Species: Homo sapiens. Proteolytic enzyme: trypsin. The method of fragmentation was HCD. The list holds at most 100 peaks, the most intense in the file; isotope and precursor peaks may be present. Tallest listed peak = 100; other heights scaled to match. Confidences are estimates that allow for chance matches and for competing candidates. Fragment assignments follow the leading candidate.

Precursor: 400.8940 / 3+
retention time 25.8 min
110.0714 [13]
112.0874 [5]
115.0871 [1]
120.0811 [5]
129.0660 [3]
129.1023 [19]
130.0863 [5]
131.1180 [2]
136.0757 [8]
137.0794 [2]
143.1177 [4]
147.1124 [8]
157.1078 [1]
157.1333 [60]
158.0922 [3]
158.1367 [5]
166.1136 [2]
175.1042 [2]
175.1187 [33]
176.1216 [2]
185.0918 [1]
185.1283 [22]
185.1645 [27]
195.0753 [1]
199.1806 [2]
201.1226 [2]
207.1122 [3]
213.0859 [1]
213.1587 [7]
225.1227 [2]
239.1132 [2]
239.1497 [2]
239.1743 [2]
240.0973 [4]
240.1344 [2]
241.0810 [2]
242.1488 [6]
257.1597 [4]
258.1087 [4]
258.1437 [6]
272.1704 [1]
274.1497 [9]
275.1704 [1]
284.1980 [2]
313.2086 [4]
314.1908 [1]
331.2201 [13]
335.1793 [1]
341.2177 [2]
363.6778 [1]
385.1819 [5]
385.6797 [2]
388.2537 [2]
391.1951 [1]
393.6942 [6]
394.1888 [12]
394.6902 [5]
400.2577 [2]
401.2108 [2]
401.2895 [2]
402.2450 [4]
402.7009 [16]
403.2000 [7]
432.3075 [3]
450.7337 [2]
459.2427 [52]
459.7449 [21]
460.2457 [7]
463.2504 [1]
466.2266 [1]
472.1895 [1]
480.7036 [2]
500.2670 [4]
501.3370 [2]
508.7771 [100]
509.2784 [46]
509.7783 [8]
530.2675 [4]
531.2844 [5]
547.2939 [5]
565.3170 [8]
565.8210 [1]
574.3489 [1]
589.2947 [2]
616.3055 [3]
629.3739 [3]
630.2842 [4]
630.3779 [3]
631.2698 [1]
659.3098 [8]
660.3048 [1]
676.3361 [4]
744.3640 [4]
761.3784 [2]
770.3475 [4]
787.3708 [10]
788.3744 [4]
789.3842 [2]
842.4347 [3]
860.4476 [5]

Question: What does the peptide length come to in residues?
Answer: Peptide length = 10 residues.

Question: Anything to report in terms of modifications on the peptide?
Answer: No, there is none to report.

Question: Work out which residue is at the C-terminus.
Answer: Arginine [R].

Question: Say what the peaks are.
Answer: 175.12 y1 +R; 331.22 y2 +R; 166.11 y2(2+); 547.29 y4 +SE; 274.15 y4(2+); 676.34 y5 +E; 402.70 y6(2+) +Q; 459.24 y7(2+) +I; 508.78 y8(2+) +V; 565.32 y9(2+) +L; 185.13 b2 +AL; 284.20 b3 +V; 157.11 y1-18; 158.09 y1-17; 313.21 y2-18; 314.19 y2-17; 530.27 y4-17; 659.31 y5-17; 787.37 y6-17; 393.69 y6-18(2+); 394.19 y6-17(2+); 450.73 y7-17(2+); 500.27 y8-17(2+); 157.13 a2; 185.16 internal LV-28; 213.16 internal LV; 240.10 internal QE-18; 242.15 internal IQ; 258.11 internal QE; 341.22 internal VIQ; 112.09 Imm-R-17; 158.14 a2 isotope; 176.12 y1 isotope; 394.69 y6-17(2+) isotope; 403.20 y6(2+) isotope; 459.74 y7(2+) isotope; 460.25 y7(2+) 2nd isotope; 509.28 y8(2+) isotope; 509.78 y8(2+) 2nd isotope; 565.82 y9(2+) isotope; 788.37 y6-17 isotope; 789.38 y6-17 2nd isotope

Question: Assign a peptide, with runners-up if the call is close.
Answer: ALVIQESERR (prob. 99%)

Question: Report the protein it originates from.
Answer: Histone-lysine N-methyltransferase EHMT2 (EHMT2, Q96KQ7), residues 635 to 644.

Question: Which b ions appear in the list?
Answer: b2 and b3.

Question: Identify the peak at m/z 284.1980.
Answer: The peak at m/z 284.1980 comes from b3, that is, the first 3 residues (ALV), charge 1+.

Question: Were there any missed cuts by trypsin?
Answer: 1 altogether: after R9.